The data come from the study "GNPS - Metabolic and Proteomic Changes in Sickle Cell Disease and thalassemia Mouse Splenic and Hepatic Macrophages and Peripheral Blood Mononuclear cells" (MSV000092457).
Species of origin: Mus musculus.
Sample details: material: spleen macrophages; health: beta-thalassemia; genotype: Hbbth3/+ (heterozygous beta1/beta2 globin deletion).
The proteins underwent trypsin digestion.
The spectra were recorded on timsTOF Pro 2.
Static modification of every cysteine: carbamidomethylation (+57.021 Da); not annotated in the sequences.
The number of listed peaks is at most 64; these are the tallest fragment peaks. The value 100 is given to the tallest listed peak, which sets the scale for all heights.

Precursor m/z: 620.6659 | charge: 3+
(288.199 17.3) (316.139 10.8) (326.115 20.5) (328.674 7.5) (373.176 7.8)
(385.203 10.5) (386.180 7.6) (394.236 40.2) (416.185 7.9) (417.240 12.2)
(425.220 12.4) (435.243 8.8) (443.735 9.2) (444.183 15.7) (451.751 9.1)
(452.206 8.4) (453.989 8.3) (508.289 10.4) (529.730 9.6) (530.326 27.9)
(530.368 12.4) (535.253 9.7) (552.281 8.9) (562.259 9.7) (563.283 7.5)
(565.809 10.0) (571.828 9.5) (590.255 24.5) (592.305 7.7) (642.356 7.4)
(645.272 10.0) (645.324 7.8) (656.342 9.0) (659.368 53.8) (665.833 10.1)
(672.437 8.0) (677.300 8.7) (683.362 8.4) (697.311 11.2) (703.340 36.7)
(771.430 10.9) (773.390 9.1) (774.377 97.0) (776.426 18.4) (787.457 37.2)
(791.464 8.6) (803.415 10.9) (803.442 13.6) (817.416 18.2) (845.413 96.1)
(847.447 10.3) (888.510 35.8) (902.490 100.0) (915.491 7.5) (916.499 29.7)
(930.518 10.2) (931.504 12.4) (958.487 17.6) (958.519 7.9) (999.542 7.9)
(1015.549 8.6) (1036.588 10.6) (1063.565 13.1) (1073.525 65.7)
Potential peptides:
1. [Formyl]-FREELAALDKEIEIR [45%]
Measured neutral mass: 1858.976 Da
Explained peaks: 288.199 [y(2)], 385.203 [ELAA internal], 394.236 [y(6)²⁺], 417.240 [y(3)], 444.183 [b(3)-NH3], 451.751 [y(7)²⁺], 508.289 [y(8)²⁺], 530.326 [y(4)], 562.259 [a(4)], 590.255 [b(4)], 592.305 [b(10)-H2O²⁺], 659.368 [y(5)], 665.833 [b(11)²⁺], 703.340 [b(5)], 774.377 [b(6)], 787.457 [y(6)], 817.416 [a(7)], 845.413 [b(7)], 902.490 [y(7)], 958.487 [b(8)], 1073.525 [b(9)]